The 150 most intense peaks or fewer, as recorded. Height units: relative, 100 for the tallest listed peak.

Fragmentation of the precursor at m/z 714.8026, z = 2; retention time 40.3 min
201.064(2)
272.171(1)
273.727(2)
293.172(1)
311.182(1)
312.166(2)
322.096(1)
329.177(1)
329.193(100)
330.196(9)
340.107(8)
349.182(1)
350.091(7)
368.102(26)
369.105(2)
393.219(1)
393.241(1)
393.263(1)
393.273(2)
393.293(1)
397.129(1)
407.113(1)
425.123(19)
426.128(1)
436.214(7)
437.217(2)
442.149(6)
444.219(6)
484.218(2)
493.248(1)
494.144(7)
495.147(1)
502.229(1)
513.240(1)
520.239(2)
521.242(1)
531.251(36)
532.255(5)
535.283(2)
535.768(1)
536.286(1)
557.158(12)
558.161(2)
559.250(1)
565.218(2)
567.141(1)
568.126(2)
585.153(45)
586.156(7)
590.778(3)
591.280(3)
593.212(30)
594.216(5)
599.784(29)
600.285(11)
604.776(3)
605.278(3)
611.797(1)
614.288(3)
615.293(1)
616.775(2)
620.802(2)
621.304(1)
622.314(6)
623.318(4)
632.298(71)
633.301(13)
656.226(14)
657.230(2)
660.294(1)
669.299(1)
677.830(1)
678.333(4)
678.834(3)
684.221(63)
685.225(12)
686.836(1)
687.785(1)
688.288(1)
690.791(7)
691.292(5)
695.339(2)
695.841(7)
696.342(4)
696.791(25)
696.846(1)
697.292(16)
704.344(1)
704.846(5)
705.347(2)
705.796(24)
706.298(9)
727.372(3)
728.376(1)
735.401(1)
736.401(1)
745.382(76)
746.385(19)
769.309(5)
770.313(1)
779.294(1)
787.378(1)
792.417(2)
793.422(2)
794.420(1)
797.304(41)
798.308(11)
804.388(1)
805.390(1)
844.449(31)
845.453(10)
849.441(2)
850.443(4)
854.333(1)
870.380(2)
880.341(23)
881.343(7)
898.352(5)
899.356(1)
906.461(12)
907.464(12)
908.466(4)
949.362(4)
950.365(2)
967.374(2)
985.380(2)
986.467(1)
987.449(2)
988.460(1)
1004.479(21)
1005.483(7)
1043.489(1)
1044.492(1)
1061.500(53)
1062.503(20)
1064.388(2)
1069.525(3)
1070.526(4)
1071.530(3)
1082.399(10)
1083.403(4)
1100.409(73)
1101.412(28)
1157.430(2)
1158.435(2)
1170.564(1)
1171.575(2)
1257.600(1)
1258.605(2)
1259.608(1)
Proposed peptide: C[+39.9949]SHGC[+57.0215]VLTSDGPR
Estimated confidence: 75%
Observed mass: 1427.591 Da
Fragment annotation: y2 272.171, y3-H2O 311.182, y3-NH3 312.166, y3 329.193, y3 iso1 330.196, a3 340.107, b3-H2O 350.091, b3 368.102, b3 iso1 369.105, a4 397.129, b4-H2O 407.113, b4 425.123, b4 iso1 426.128, int. SHGC[+57.0215] 442.149, y4 444.219, y5-H2O 513.240, y5 531.251, y5 iso1 532.255, a5 557.158, a5 iso1 558.161, b5-H2O 567.141, b5 585.153, b5 iso1 586.156, y11-H2O^2 590.778, y11-H2O^2 iso1 591.280, y11^2 599.784, y11^2 iso1 600.285, y6-H2O 614.288, y6-H2O iso1 615.293, y6 632.298, y6 iso1 633.301, a6 656.226, a6 iso1 657.230, b6 684.221, b6 iso1 685.225, parent-H2O^2 705.796, parent-H2O^2 iso1 706.298, y7-H2O 727.372, y7-H2O iso1 728.376, y7 745.382, y7 iso1 746.385, a7 769.309, a7 iso1 770.313, b7-H2O 779.294, b7 797.304, b7 iso1 798.308, y8 844.449, y8 iso1 845.453, b8-H2O 880.341, b8-H2O iso1 881.343, b8 898.352, b8 iso1 899.356, b9-H2O 967.374, b9 985.380, y9-H2O 986.467, y9-NH3 987.449, y9-NH3 iso1 988.460, y9 1004.479, y9 iso1 1005.483, y10-H2O 1043.489, y10-H2O iso1 1044.492, y10 1061.500, y10 iso1 1062.503, b10-H2O 1082.399, b10-H2O iso1 1083.403, b10 1100.409, b10 iso1 1101.412, b11 1157.430, b11 iso1 1158.435

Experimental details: Derived from Mus musculus. Peptides were generated by digestion with trypsin. The instrument was LTQ Orbitrap, and the fragmentation method was CID.